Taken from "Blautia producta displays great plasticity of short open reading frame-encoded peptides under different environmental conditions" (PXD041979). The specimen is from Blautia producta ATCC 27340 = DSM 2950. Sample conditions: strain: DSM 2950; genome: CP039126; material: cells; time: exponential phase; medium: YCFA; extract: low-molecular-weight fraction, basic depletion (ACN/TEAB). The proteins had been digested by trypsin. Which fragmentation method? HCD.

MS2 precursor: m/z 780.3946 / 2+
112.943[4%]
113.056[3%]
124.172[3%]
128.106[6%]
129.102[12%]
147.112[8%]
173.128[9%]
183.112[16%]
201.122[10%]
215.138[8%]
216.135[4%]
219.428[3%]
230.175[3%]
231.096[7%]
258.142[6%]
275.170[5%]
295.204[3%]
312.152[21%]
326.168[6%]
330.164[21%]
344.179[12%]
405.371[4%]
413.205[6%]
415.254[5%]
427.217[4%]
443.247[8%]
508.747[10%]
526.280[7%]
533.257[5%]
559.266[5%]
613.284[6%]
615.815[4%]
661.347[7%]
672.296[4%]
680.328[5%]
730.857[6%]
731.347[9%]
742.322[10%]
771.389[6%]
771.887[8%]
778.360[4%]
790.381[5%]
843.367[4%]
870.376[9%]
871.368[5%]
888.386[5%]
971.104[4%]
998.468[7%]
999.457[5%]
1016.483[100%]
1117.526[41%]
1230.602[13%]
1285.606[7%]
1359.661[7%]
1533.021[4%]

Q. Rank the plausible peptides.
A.
1. VTELTPEEKEEQK, probability 0.99

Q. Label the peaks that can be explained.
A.
129.10,y1-H2O
147.11,y1
173.13,a2
183.11,b2-H2O
201.12,b2
215.14,int LT
231.10,int TE
258.14,y2-NH3
275.17,y2
312.15,b3-H2O
326.17,int TEL-H2O
330.16,b3
344.18,int TEL
415.25,a4
443.25,b4
508.75,y8(2+)
526.28,b5-H2O
533.26,y4
559.27,y9(2+)
615.82,y10(2+)
661.35,y5
680.33,y11(2+)
730.86,y12(2+)
742.32,int PEEKEE
771.39,precursor-H2O(2+)
771.89,precursor-NH3(2+)
790.38,y6
998.47,y8-H2O
999.46,y8-NH3
1016.48,y8
1117.53,y9
1230.60,y10
1285.61,b11
1359.66,y11

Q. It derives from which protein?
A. UPF0291 protein GXM18_03745 (GXM18_03745, A0ABX6J5X5), residues 18 to 30.

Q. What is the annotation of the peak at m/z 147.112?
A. The peak at m/z 147.112 comes from y1, that is, the last residue (K), charge 1+.

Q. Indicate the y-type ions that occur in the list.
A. y1, y2, y4, y5, y6, y8, y9, y10, y11 and y12.

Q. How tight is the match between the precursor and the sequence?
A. Referenced to the computed m/z of 780.3936, the error is +1.3 ppm.